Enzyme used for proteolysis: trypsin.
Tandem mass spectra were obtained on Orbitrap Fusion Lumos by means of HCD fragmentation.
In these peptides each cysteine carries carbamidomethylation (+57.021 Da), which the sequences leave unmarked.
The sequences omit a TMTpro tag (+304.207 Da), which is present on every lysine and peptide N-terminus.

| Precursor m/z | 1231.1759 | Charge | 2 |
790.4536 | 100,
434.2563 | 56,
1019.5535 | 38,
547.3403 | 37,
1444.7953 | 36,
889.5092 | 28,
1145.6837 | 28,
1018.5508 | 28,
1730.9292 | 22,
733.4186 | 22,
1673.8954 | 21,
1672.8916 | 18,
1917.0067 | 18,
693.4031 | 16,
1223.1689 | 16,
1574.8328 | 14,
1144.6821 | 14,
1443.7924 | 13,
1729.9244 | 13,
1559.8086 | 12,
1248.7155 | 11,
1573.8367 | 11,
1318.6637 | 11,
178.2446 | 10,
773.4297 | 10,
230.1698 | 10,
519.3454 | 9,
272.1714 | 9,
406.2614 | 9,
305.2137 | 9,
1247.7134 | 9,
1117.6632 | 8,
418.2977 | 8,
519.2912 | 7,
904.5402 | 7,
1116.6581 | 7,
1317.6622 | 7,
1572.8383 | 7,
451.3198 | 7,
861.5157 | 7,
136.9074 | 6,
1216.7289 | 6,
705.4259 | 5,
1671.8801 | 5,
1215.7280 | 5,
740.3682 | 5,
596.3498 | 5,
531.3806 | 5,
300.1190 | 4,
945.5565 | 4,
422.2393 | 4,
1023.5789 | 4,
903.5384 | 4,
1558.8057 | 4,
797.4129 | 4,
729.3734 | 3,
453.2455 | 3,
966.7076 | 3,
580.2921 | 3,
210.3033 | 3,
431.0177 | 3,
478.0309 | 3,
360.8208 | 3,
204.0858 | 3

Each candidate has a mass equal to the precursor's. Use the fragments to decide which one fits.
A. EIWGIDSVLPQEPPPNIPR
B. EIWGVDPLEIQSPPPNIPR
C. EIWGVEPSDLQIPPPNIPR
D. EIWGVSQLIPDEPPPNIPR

Which one? C, EIWGVEPSDLQIPPPNIPR.

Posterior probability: 0.99
Labelled peaks:
y2 +PR: 272.1714
y5 +PNI: 596.3498
y6 +P: 693.4031
y8 +IP: 903.5384
y10 +LQ: 1144.6821
y13 +PSD: 1443.7924
y14 +E: 1572.8383
b1 +E: 434.2563
b2 +I: 547.3403
b3 +W: 733.4186
b5 +GV: 889.5092
b6 +E: 1018.5508
b9 +PSD: 1317.6622
b11 +LQ: 1558.8057
b12 +I: 1671.8801
y7-NH3: 773.4297
a1: 406.2614
a2: 519.3454
a3: 705.4259
a5: 861.5157
internal-PSD: 300.1190
internal-PPNI: 422.2393
internal-PPPNI: 519.2912
intact tag: 305.2137
b9 isotope: 1318.6637
y14 isotope: 1573.8367
y14 2nd isotope: 1574.8328